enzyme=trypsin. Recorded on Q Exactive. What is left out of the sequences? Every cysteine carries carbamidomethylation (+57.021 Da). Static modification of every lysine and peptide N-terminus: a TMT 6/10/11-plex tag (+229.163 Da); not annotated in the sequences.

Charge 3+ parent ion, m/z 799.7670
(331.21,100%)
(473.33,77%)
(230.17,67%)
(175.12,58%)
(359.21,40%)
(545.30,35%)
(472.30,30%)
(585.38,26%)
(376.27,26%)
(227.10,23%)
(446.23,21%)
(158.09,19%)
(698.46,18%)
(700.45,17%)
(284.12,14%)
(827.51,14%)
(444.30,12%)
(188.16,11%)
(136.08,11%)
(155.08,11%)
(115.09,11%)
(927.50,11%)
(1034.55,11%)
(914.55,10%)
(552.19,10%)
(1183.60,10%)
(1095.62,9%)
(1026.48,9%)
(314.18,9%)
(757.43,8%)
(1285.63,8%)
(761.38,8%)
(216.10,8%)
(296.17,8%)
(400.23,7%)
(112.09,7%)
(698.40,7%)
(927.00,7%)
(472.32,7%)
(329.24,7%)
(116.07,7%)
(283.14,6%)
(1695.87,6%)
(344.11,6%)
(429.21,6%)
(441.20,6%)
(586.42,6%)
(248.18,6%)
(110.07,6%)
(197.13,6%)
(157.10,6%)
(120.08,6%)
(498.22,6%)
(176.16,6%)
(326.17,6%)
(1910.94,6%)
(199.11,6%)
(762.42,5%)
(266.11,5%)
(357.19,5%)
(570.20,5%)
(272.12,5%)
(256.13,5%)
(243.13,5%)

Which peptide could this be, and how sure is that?
EIIIEERPGQELTDVN(deam)GVR
Conf.: firm
Other candidates: none in contention

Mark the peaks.
  331.21 y3
  230.17 cleaved tag
  175.12 y1
  359.21 b1
  545.30 y5
  472.30 b2
  585.38 b3
  446.23 y4
  158.09 y1-NH3
  698.46 b4
  827.51 b5
  444.30 a2
  155.08 int. PG
  927.50 b14²⁺ M+1
  1095.62 b7-NH3
  314.18 y3-NH3
  1285.63 y12
  761.38 y7
  112.09 Imm-R-NH3
  927.00 b14²⁺
  283.14 int. PGQ
  429.21 y4-NH3
  157.10 int. GV
  762.42 b11²⁺
  272.12 int. VN(deam)G
  243.13 int. IE